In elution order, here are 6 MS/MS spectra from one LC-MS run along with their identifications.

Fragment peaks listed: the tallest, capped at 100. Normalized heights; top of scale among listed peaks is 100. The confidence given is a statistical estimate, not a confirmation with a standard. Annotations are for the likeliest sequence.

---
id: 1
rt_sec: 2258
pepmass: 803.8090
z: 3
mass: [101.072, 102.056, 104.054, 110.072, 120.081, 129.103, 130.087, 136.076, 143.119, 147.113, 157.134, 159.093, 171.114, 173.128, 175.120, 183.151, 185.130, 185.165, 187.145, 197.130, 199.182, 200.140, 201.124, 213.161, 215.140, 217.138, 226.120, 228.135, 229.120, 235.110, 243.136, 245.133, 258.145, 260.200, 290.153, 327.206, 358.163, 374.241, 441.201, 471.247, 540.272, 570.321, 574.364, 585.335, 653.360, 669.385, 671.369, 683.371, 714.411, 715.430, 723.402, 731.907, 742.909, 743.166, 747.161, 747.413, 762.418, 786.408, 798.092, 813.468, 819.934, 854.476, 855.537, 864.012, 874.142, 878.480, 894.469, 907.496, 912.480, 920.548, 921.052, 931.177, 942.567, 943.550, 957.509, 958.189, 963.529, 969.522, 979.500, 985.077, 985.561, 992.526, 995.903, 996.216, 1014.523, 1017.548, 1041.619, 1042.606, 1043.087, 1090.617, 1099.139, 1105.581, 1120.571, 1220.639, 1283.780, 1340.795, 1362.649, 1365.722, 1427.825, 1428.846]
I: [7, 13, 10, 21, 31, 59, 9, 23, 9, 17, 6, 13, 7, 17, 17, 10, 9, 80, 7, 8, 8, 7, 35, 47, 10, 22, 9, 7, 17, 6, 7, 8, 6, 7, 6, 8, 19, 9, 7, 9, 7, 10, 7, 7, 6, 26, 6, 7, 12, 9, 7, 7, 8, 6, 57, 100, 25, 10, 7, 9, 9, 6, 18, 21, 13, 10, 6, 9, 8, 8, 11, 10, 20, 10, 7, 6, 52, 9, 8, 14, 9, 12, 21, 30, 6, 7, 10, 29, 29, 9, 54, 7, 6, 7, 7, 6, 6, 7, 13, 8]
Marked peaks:
* 102.056 = imm(E)
* 129.103 = y1-H2O
* 130.087 = y1-NH3
* 147.113 = y1
* 185.165 = a2
* 213.161 = b2
* 260.200 = y2
* 358.163 = LDE internal
* 374.241 = y3
* 471.247 = ILDE internal
* 570.321 = b5
* 574.364 = y5
* 714.411 = y14^2+
* 813.468 = y16^2+
* 855.537 = y8
* 864.012 = y17^2+
* 920.548 = y18^2+
* 921.052 = y18^2+ iso1
* 942.567 = y9
* 985.077 = y19^2+
* 1041.619 = y10
* 1042.606 = y20^2+
* 1090.617 = y21-NH3^2+
* 1099.139 = y21^2+
* 1283.780 = y12
* 1340.795 = y13
* 1427.825 = y14
Candidate: VILDEITVVSGNKVSPLASINLK
Certainty: 99%
Precursor error: +6.7 ppm
Protein's organism: Methanococcus maripaludis

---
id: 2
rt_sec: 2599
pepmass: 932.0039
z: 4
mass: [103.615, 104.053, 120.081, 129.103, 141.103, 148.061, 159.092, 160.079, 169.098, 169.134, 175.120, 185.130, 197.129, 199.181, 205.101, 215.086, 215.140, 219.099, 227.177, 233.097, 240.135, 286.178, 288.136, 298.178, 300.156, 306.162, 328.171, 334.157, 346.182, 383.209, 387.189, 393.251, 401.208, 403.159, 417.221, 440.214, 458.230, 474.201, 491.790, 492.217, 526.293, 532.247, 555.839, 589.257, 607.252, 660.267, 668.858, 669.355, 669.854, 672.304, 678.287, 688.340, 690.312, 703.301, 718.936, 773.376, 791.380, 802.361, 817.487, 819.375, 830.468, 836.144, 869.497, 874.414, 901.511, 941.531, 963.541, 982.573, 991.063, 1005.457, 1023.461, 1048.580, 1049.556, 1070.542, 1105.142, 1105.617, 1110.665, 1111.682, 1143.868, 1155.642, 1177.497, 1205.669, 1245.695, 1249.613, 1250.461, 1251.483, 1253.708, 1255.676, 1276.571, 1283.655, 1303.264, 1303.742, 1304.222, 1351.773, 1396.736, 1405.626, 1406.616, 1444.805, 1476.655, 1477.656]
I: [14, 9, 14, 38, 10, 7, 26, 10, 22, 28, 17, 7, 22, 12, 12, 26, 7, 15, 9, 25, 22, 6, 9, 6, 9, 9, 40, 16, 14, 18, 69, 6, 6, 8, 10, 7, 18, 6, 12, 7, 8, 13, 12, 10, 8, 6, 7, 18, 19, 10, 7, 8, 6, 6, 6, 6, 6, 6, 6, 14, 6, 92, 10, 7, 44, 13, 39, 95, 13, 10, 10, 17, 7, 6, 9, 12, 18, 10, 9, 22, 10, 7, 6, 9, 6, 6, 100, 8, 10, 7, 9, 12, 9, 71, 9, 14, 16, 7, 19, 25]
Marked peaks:
* 104.053 = imm(M)
* 120.081 = imm(F)
* 159.092 = imm(W)
* 169.134 = PV-CO internal
* 175.120 = y1
* 185.130 = LA internal
* 197.129 = PV internal
* 205.101 = a2
* 215.086 = b2-H2O
* 215.140 = TL internal
* 233.097 = b2
* 286.178 = TLA internal
* 298.178 = PVT internal
* 300.156 = LAD internal
* 306.162 = FW-CO internal
* 328.171 = b3-H2O
* 334.157 = FW internal
* 346.182 = b3
* 383.209 = WPV internal
* 393.251 = PVPV internal
* 401.208 = TLAD internal
* 417.221 = b4
* 491.790 = y9^2+
* 526.293 = PVTLD internal
* 532.247 = b5
* 555.839 = y10^2+
* 672.304 = b7-H2O
* 690.312 = b7
* 718.936 = y14^2+
* 819.375 = b8-H2O
* 836.144 = y24^3+
* 901.511 = y26^3+
* 941.531 = y18^2+
* 963.541 = y27^3+
* 982.573 = y9
* 991.063 = y19^2+
* 1005.457 = b9-H2O
* 1023.461 = b9
* 1048.580 = y20^2+
* 1110.665 = y10
* 1155.642 = y22^2+
* 1253.708 = y24^2+
* 1351.773 = y26^2+
* 1444.805 = y27^2+
Candidate: MTLADGTFWPVPVTLDVSKDDAAAIKPGQEIALVR
Certainty: 99%
Precursor error: +8.6 ppm
Protein's organism: Nitratidesulfovibrio vulgaris

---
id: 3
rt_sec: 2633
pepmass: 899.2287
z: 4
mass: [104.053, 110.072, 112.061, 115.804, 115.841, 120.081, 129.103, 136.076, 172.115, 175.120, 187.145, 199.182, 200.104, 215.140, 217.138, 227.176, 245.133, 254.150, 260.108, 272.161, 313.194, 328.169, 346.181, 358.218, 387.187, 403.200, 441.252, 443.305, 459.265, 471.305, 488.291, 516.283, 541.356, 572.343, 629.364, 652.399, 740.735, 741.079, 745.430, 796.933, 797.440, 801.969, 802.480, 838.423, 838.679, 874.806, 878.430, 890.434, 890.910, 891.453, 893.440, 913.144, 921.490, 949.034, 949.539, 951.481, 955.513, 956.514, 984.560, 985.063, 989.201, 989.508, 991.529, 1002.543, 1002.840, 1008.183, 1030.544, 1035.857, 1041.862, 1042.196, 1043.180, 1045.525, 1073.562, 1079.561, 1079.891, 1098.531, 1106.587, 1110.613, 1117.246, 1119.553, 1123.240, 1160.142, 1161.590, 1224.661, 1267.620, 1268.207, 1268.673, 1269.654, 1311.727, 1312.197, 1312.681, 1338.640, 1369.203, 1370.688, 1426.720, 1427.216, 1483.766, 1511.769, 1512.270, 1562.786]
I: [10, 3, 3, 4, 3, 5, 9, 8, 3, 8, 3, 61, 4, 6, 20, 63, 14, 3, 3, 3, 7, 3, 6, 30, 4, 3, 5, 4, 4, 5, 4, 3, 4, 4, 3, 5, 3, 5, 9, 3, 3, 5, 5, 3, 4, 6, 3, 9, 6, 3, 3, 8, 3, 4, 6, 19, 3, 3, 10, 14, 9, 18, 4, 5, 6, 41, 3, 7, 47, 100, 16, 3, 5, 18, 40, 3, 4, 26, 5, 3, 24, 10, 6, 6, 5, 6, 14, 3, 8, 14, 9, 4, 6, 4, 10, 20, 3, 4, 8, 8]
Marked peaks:
* 104.053 = imm(M)
* 110.072 = imm(H)
* 120.081 = imm(F)
* 136.076 = imm(Y)
* 175.120 = y1
* 187.145 = LT-CO internal
* 199.182 = a2
* 215.140 = LT internal
* 217.138 = IM-CO internal
* 227.176 = b2
* 245.133 = IM internal
* 254.150 = LTG-H2O internal
* 272.161 = LTG internal
* 328.169 = MLT-H2O internal
* 346.181 = MLT internal
* 358.218 = b3
* 387.187 = TGLD internal
* 403.200 = MLTG internal
* 443.305 = a4
* 459.265 = IMLT internal
* 471.305 = b4
* 541.356 = y4
* 572.343 = b5
* 629.364 = b6
* 652.399 = y11^2+
* 740.735 = y19^3+
* 745.430 = y13^2+
* 801.969 = y14^2+
* 874.806 = y23^3+
* 913.144 = y24^3+
* 949.034 = y16^2+
* 949.539 = y16^2+ iso1
* 951.481 = y25^3+
* 984.560 = y17^2+
* 985.063 = y17^2+ iso1
* 1008.183 = y27^3+
* 1041.862 = y28^3+
* 1042.196 = y28^3+ iso1
* 1079.561 = y29^3+
* 1079.891 = y29^3+ iso1
* 1110.613 = y19^2+
* 1123.240 = y30^3+
* 1160.142 = y20^2+
* 1224.661 = y21^2+
* 1369.203 = y24^2+
* 1426.720 = y25^2+
* 1427.216 = y25^2+ iso1
* 1511.769 = b14
Candidate: IIMLTGLDDSSEVHDAFFLGEATSYIVKPIRR
Certainty: 99%
Precursor error: +7.2 ppm
Protein's organism: Nitratidesulfovibrio vulgaris

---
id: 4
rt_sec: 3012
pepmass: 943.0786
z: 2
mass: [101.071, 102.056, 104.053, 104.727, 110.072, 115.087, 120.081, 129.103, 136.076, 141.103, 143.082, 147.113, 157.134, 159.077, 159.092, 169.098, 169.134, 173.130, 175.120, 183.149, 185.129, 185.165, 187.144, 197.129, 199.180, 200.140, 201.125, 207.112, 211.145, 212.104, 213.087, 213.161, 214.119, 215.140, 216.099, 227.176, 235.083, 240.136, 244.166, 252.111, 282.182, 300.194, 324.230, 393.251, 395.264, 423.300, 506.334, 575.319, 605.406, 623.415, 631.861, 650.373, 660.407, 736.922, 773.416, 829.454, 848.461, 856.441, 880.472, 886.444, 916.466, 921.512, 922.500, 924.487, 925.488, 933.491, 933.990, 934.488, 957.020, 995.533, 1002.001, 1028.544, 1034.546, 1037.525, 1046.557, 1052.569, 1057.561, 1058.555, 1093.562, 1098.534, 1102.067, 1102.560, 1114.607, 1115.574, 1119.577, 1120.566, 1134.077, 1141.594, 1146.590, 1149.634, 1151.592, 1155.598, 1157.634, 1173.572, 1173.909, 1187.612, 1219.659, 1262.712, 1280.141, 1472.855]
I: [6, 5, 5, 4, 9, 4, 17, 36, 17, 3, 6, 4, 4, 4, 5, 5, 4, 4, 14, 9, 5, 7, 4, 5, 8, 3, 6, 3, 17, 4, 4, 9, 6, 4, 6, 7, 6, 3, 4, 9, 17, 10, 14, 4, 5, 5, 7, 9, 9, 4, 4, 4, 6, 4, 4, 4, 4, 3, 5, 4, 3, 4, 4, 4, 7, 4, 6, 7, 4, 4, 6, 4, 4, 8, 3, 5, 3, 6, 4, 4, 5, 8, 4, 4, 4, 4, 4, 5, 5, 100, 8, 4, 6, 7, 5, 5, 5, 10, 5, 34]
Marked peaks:
* 120.081 = imm(F)
* 175.120 = y1
* 185.165 = a2
* 213.161 = b2
* 282.182 = b3-H2O
* 300.194 = b3
* 324.230 = LPL internal
* 395.264 = b4-H2O
* 575.319 = y11^2+
* 605.406 = b6-H2O
* 623.415 = b6
* 631.861 = y12^2+
* 660.407 = y6
* 736.922 = y14^2+
* 1052.569 = y10
* 1149.634 = y11
* 1262.712 = y12
* 1472.855 = y14
Candidate: VLSLPLLPGFSTTALISR
Certainty: 90%
Precursor error: +18.1 ppm
Protein's organism: Nitratidesulfovibrio vulgaris

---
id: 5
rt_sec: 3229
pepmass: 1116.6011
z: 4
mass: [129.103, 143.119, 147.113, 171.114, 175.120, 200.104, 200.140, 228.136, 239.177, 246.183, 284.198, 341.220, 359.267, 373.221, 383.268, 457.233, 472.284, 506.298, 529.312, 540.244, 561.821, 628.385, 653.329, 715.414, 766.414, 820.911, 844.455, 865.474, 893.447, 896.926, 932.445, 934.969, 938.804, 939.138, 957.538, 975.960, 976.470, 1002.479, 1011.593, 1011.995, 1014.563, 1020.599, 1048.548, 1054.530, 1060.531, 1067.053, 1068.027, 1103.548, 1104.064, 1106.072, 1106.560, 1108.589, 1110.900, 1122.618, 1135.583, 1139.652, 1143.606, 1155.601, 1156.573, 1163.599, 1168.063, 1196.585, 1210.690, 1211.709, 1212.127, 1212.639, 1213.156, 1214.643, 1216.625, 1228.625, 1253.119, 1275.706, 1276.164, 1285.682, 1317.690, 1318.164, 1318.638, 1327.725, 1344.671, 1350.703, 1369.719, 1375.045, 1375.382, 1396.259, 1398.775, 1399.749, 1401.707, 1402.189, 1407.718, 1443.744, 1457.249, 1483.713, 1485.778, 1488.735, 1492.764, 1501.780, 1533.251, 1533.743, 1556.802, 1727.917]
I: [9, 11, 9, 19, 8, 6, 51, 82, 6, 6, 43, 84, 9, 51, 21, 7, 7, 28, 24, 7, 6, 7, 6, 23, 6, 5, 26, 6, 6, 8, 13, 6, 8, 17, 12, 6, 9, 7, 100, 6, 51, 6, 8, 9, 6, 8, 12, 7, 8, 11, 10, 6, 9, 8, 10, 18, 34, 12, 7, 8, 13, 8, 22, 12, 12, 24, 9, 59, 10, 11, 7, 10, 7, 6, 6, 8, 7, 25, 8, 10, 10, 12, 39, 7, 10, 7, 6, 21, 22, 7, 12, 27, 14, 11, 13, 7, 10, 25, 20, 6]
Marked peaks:
* 129.103 = y1-H2O
* 147.113 = y1
* 200.140 = a2
* 228.136 = b2
* 246.183 = y2
* 341.220 = b3
* 359.267 = y3
* 506.298 = y9^2+
* 540.244 = PNQAE internal
* 561.821 = y10-NH3^2+
* 653.329 = PNQAEI internal
* 1011.593 = y9
* 1122.618 = y10-NH3
* 1139.652 = y10
* 1210.690 = y11
* 1214.643 = y32^3+
* 1276.164 = b23^2+
* 1375.045 = y37^3+
* 1375.382 = y37^3+ iso1
* 1485.778 = b14-H2O
Candidate: NLIPVLGDANRPQDYSNIVEKVDVIFEDVAQPNQAEILVK
Certainty: 90%
Precursor error: +8.3 ppm
Protein's organism: Methanococcus maripaludis
Likely interfering peptide: AVIVYDTMWHSTEKMASAIAEGLESVGVPTR, 3+, precursor 1116.90. Ions: b2 171.114, y1 175.120, b3 284.198, y3 373.221, b4 383.268, y5 529.312, y6 628.385, y7 715.414, y8 844.455, b8 893.447, y9 957.538, y10 1014.563, y11 1143.606, y13 1327.725, y14 1398.775

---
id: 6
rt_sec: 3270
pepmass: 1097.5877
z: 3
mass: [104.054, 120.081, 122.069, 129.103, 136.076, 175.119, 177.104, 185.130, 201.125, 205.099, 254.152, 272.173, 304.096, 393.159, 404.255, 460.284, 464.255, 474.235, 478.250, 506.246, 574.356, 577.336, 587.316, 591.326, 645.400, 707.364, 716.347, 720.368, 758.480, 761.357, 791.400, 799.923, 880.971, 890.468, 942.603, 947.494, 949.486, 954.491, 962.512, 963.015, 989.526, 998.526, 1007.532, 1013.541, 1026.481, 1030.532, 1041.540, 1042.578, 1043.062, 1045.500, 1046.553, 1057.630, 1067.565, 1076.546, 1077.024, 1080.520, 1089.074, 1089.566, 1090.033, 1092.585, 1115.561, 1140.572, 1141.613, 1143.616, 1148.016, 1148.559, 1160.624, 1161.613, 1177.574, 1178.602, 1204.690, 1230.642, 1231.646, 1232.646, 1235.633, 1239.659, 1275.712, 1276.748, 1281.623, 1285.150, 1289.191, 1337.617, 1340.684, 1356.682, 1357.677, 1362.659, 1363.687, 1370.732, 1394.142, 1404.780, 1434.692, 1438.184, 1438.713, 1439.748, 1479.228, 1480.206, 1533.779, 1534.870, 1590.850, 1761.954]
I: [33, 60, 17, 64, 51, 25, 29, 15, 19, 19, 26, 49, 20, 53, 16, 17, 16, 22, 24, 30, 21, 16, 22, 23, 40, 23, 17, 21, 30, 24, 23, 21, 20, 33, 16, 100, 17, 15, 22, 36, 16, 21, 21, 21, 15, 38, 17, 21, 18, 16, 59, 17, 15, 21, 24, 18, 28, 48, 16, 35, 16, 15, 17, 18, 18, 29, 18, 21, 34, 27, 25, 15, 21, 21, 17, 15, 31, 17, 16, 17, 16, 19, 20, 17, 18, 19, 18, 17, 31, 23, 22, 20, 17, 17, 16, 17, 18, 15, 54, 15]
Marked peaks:
* 104.054 = imm(M)
* 120.081 = imm(F)
* 136.076 = imm(Y)
* 175.119 = y1
* 707.364 = b13^2+
* 716.347 = b6
* 1013.541 = y8
* 1026.481 = b9-H2O
* 1030.532 = b19^2+
* 1067.565 = y19^2+
* 1140.572 = b10-NH3
* 1160.624 = y9
* 1231.646 = y10
* 1232.646 = y10 iso1
* 1356.682 = b12
* 1357.677 = b12 iso1
* 1362.659 = b25-NH3^2+
Candidate: TGKEHYVQTLAQGLALFAMAFYGKDIVYR
Certainty: 90%
Precursor error: +13.8 ppm
Protein's organism: Nitratidesulfovibrio vulgaris
Likely interfering peptide: GFMGILNGDYDHLAEGDFYMVGGIEMALEK, 3+, precursor 1098.18. Ions: b2 205.099, b4 393.159, b5 506.246, y8 890.468, y9 947.494, y10 1046.553

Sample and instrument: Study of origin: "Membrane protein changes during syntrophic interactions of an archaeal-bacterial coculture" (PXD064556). The study's record names Nitratidesulfovibrio vulgaris str. Hildenborough and Methanococcus maripaludis S2. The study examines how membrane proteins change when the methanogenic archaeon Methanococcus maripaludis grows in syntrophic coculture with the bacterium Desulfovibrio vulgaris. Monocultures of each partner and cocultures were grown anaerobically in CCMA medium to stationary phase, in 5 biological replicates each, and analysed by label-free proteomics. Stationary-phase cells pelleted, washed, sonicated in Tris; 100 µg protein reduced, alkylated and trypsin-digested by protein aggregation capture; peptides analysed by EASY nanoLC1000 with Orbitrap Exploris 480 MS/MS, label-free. The sample: material: whole cells; medium: CCMA medium, anaerobic, 37 °C; time: stationary phase. Enzymatic digestion was performed using trypsin. Instrument used: Orbitrap Exploris 480. Fragmentation used: HCD.